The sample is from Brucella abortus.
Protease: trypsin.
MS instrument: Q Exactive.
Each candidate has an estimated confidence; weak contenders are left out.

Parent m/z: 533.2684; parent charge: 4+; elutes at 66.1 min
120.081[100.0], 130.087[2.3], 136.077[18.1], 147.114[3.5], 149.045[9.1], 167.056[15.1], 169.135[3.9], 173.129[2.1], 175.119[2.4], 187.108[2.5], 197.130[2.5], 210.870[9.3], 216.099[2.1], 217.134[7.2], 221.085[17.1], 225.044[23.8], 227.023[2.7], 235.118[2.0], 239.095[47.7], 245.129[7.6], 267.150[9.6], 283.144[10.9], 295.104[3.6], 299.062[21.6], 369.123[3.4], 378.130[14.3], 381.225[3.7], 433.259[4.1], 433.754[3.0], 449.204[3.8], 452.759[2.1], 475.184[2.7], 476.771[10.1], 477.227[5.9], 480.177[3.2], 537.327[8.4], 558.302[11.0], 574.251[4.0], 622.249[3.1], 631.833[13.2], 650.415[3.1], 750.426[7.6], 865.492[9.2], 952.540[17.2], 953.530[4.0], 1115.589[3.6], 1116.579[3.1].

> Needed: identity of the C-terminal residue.
Lysine (K)

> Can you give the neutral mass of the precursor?
From (m/z − 1.00728) × 4 we get 2129.044 Da.

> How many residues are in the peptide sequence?
It contains 17 residues.

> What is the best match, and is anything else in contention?
  FDDVPFFFYSSQLRPHK	0.99

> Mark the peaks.
120.081 → F immonium
130.087 → y1-NH3
136.077 → Y immonium
147.114 → y1
169.135 → int VP-CO
197.130 → int VP
216.099 → int SQ
217.134 → int PF-CO
235.118 → int PH
245.129 → int PF
267.150 → y2-NH3
378.130 → b3
381.225 → y3
433.259 → y7++
476.771 → y8++
537.327 → y4
558.302 → y9++
574.251 → b5
631.833 → y10++
650.415 → y5
865.492 → y7
952.540 → y8
1115.589 → y9

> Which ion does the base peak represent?
It is F immonium at m/z 120.081: the immonium ion of phenylalanine.

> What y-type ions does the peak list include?
y1, y3, y4, y5, y7, y8, y9 and y10.

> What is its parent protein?
Glycosyl transferase, group 1 family protein (BruAb1_0988, Q57DE5), residues 334 to 350.

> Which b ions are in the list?
b3 and b5.